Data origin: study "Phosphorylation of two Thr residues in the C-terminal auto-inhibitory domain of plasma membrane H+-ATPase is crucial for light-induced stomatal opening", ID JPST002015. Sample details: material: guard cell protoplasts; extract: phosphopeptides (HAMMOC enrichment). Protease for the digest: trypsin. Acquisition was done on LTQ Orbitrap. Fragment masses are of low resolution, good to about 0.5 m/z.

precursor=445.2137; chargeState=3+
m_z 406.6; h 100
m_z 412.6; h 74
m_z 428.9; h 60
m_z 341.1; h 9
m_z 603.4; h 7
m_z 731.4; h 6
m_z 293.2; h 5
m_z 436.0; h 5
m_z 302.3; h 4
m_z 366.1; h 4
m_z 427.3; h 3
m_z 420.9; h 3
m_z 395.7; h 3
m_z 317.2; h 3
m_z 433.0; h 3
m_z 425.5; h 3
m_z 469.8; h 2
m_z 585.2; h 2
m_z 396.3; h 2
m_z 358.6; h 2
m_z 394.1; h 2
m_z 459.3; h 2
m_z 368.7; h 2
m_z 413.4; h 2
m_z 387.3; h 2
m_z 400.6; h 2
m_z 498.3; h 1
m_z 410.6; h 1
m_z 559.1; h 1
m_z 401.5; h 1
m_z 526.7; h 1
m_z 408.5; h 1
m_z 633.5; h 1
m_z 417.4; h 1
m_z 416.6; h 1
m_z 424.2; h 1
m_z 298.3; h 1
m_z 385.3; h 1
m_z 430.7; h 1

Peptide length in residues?
Its length is 12 residues.

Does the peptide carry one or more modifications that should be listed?
Yes, report phosphorylation on T5.

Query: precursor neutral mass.
Evaluating 3 × (m/z − 1.00728) gives 1332.619 Da.

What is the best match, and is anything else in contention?
HIDAT[+79.9663]LGSGNLR (fairly high)

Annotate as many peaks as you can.
prec-H3PO4^3 (412.6), y6 (603.4), b6 (731.4), y6-H2O^2 (293.2), y9-H3PO4^2 (436.0), y6^2 (302.3), b6-H3PO4^2 (317.2)

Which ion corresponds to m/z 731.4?
m/z 731.4 is b6: the first 6 residues (HIDATL), charge 1+.

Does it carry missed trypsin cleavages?
None.

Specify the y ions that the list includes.
y6.

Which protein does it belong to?
MOB kinase activator-like 1A (MOB1A, Q9FHI1), residues 31 to 42; the same sequence is also encoded elsewhere (other genes: 2).